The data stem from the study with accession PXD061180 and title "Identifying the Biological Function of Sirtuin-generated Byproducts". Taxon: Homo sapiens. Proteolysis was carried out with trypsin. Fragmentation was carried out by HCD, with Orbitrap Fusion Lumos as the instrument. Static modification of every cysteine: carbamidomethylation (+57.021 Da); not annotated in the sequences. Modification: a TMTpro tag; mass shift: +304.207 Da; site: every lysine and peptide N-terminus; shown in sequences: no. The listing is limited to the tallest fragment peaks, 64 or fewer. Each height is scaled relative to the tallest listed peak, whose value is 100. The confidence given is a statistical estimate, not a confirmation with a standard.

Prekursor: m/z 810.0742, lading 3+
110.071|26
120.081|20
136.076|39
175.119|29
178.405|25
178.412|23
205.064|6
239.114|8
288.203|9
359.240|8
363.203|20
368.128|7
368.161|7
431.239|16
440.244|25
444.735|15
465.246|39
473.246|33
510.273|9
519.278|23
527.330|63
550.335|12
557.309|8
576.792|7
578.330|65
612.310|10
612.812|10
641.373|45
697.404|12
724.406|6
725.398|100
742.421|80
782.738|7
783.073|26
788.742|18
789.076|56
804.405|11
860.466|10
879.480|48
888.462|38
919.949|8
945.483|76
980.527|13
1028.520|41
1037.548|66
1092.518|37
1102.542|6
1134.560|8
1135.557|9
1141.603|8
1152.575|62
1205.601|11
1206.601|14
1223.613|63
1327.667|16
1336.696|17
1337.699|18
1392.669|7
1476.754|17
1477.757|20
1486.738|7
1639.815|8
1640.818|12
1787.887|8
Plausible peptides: {"CIFYGM(+15.99)IADGTHTNPAALR": "confident"}
Theoretical neutral mass: 2427.2000 Da | Intensity explained: 86% | Backbone bonds with an ion: 17 of 18 | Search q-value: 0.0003 | From protein: N-acetylglucosamine-6-phosphate deacetylase (AMDHD2, Q9Y303) | Location: 261-279 | Precursor neutral mass: 2427.201 Da | Order not shown by the fragments: P15-A16
Peak assignments: 110.071 Imm-H | 120.081 Imm-F | 136.076 Imm-Y | 175.119 y1 | 205.064 int(GM(+15.99)) | 239.114 int(TH) | 288.203 y2 | 359.240 y3 | 363.203 y7-NH3^2 | 368.128 int(YGM(+15.99)) | 368.161 int(FYG) | 431.239 y8-H2O^2 | 440.244 y8^2 | 465.246 b1 | 510.273 y10-H2O^2 | 519.278 y10^2 | 527.330 y5 | 550.335 a2 | 576.792 y11^2 | 578.330 b2 | 612.310 y12^2 | 612.812 y12^2 iso1 | 641.373 y6 | 697.404 a3 | 724.406 y7-H2O | 725.398 b3 | 742.421 y7 | 788.742 parent-CH4SO^3 | 804.405 parent-NH3^3 | 860.466 a4 | 879.480 y8 | 888.462 b4 | 945.483 b5 | 980.527 y9 | 1028.520 b6-CH4SO | 1037.548 y10 | 1092.518 b6 | 1134.560 y11-H2O | 1135.557 y11-NH3 | 1141.603 b7-CH4SO | 1152.575 y11 | 1205.601 b7 | 1206.601 b7 iso1 | 1223.613 y12 | 1327.667 b9-CH4SO | 1336.696 y13 | 1337.699 y13 iso1 | 1476.754 y15-CH4SO | 1477.757 y15-CH4SO iso1 | 1639.815 y16-CH4SO | 1640.818 y16-CH4SO iso1